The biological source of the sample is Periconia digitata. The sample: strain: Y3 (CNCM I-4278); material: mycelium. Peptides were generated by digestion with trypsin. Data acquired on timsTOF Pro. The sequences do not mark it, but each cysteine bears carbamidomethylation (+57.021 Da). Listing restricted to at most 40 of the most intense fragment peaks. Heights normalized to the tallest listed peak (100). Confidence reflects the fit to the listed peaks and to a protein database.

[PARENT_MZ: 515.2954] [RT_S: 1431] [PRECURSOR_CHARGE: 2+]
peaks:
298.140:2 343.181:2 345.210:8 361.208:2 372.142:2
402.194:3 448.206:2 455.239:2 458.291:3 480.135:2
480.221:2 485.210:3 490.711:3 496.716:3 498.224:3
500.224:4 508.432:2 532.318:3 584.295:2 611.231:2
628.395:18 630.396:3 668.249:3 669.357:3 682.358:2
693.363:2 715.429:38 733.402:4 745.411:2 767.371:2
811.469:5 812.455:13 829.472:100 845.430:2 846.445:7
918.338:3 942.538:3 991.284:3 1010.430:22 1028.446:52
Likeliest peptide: SLNSLGLPTK (near certain)
Chemical formula: C45H80N12O15; Calculated mass: 1028.5866 Da; Precursor error: -10.1 ppm; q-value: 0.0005; From protein: Glycogen debranching enzyme (PDIGIT_LOCUS14894, A0A9W4UTS3); Protein positions: 274-283; Taxon: Periconia digitata
Fragment matches: y3 = 345.210, y4 = 458.291, y6 = 628.395, y7 = 715.429, y8 = 829.472, b4 = 402.194, y8-H2O = 811.469, b3-NH3 = 298.140